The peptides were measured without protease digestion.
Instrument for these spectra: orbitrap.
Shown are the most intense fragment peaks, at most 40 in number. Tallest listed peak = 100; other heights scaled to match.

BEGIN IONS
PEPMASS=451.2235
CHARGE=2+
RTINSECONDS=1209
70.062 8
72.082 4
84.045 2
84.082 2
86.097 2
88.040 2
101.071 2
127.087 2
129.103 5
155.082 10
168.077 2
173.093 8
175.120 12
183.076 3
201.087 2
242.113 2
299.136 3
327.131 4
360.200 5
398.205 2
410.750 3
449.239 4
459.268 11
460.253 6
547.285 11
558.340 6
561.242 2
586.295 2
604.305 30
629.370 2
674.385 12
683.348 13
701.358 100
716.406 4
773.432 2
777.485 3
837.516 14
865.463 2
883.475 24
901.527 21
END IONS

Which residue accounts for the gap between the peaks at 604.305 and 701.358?
A residue mass of 97.053, that of proline (P), matches the observed gap of 97.053.

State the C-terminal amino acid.
Arginine, i.e. R.

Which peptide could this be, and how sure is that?
EAPGSGVER
Match confidence: firm

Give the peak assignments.
m/z 701.358: y7
m/z 604.305: y6
m/z 683.348: y7-H2O
m/z 175.120: y1
m/z 547.285: y5
m/z 155.082: internal PG
m/z 173.093: a2
m/z 460.253: y4
m/z 72.082: Imm-V
m/z 299.136: internal PGSG
m/z 183.076: b2-H2O
m/z 398.205: internal PGSGV
m/z 201.087: b2
m/z 84.045: Imm-E-H2O
m/z 127.087: internal PG-CO
m/z 586.295: y6-H2O
m/z 242.113: internal PGS

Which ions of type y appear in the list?
y1, y4, y5, y6 and y7.